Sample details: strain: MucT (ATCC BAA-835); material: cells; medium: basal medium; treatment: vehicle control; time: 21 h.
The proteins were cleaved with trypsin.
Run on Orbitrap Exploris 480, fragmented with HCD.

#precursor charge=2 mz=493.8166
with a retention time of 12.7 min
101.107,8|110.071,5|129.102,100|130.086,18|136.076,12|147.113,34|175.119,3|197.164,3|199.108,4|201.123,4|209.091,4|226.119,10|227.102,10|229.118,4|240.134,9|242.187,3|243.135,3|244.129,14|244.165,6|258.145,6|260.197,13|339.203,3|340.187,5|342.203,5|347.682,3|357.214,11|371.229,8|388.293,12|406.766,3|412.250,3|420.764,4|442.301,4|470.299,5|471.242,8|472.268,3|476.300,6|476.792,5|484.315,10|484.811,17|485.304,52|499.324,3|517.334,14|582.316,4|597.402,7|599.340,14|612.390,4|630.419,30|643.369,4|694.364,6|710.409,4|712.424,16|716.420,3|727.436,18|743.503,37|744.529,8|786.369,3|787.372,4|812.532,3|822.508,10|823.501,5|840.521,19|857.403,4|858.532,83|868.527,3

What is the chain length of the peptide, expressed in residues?
The peptide is 8 residues long.

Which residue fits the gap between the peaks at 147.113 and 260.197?
The peaks are 113.084 apart, matching leucine or isoleucine (L/I) with residue mass 113.084.

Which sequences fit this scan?
KDILEKIK
Estimated confidence: very strong

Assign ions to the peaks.
147.113 y1 | 260.197 y2 | 388.293 y3 | 517.334 y4 | 630.419 y5 | 743.503 y6 | 858.532 y7 | 244.129 b2 | 357.214 b3 | 470.299 b4 | 599.340 b5 | 727.436 b6 | 840.521 b7 | 420.764 b7(2+) | 129.102 y1-H2O | 130.086 y1-NH3 | 242.187 y2-H2O | 499.324 y4-H2O | 226.119 b2-H2O | 227.102 b2-NH3 | 339.203 b3-H2O | 340.187 b3-NH3 | 582.316 b5-NH3 | 710.409 b6-NH3 | 822.508 b7-H2O | 823.501 b7-NH3 | 412.250 b7-NH3(2+) | 101.107 a1 | 442.301 a4 | 484.811 precursor-H2O(2+) | 485.304 precursor-NH3(2+) | 201.123 internal-DI-CO | 229.118 internal-DI | 240.134 internal-EK-H2O | 243.135 internal-LE | 258.145 internal-EK | 342.203 internal-DIL | 371.229 internal-LEK | 471.242 internal-DILE | 484.315 internal-ILEK

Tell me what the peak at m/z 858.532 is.
Ion y7 is the peak at m/z 858.532: the last 7 residues (DILEKIK), charge 1+.

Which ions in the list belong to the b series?
b2, b3, b4, b5, b6 and b7.